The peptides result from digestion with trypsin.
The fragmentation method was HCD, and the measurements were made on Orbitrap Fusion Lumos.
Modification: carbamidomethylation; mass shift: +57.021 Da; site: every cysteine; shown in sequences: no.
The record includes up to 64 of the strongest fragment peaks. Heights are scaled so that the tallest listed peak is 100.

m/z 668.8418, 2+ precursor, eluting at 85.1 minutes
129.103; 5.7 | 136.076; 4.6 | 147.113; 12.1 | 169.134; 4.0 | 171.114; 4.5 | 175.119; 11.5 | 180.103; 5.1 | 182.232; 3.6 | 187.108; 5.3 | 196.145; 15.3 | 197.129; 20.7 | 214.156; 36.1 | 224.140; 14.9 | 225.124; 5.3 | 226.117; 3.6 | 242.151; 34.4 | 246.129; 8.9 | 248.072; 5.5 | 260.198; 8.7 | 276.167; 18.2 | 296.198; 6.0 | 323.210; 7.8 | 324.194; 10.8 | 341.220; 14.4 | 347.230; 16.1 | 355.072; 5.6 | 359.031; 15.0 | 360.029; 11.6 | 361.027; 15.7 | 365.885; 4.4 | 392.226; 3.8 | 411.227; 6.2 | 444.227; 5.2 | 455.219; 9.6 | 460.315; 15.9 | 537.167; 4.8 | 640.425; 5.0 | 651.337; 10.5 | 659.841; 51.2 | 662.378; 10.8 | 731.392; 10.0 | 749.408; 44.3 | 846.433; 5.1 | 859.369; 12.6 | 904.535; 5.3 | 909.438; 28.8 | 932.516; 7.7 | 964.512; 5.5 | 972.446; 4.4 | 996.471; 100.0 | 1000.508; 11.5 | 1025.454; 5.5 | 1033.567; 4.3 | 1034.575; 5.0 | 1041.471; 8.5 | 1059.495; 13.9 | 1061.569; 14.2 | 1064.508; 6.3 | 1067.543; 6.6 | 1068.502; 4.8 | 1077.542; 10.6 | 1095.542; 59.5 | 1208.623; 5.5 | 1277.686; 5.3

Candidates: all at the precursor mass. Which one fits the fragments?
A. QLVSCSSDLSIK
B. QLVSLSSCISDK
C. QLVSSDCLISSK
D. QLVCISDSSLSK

Best fit: A
Per candidate, the matched b and y ions number 13 for A, 8 for B, 8 for C and 7 for D.

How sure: 99%
Matched peaks:
y1 147.113
y2 260.198
y3 347.230
y4 460.315
y6 662.378
y7 749.408
y8 909.438
y8^2+ 455.219
y9 996.471
y10 1095.542
y11 1208.623
b2 242.151
b3 341.220
y1-18 129.103
y7-18 731.392
b2-18 224.140
b2-17 225.124
b3-18 323.210
b3-17 324.194
b4-17 411.227
b8-18 859.369
b9-18 972.446
a2 214.156
p-18^2+ 659.841
internal VS 187.108
internal SC 248.072